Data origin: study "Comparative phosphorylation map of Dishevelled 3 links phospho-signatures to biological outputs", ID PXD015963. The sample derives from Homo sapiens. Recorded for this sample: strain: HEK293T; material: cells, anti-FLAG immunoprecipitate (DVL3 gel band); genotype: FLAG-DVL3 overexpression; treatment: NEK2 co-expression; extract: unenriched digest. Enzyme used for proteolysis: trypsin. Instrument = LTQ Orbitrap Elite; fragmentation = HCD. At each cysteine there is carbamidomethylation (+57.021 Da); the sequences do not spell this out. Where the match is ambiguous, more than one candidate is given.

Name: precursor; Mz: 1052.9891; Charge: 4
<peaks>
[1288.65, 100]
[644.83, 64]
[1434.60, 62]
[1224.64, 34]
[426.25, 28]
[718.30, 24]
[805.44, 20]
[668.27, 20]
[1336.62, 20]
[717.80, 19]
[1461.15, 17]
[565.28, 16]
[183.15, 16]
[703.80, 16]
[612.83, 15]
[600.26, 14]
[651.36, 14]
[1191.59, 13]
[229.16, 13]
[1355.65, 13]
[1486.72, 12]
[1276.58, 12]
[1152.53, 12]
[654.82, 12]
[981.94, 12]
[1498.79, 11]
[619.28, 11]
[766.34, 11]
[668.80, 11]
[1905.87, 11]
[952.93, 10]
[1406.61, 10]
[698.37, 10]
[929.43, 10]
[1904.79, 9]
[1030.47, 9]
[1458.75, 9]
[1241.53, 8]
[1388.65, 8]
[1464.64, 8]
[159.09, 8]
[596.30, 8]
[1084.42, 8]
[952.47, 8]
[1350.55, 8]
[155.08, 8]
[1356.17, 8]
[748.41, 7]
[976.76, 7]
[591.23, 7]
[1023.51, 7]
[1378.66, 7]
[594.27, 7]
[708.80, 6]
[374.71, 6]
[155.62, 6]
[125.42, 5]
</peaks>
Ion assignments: 426.25 y4 | 651.36 y7 | 748.41 y8 | 374.71 y8 2+ | 805.44 y9 | 600.26 b5 | 591.23 b10 2+ | 668.27 b12 2+ | 1434.60 b13 | 717.80 b13 2+ | 766.34 b14 2+ | 708.80 b13-H2O 2+ | 1406.61 a13 | 565.28 int. PPPAAM | 718.30 b13 2+ isotope
Rank 1: SHHTHPSY(ph)GPPGVPPLY(ph)GPPMLMMPPPPAAMGPPGAPPGR selected as M+1
Reliability: toss-up
Alternative assignments: SHHTHPS(ph)YGPPGVPPLY(ph)GPPMLMMPPPPAAMGPPGAPPGR selected as M+1 - long shot
Protein: Segment polarity protein dishevelled homolog DVL-3 (DVL3, Q92997)
Residues: 646-685
Neutral mass: 4207.927 Da (M+1 peak)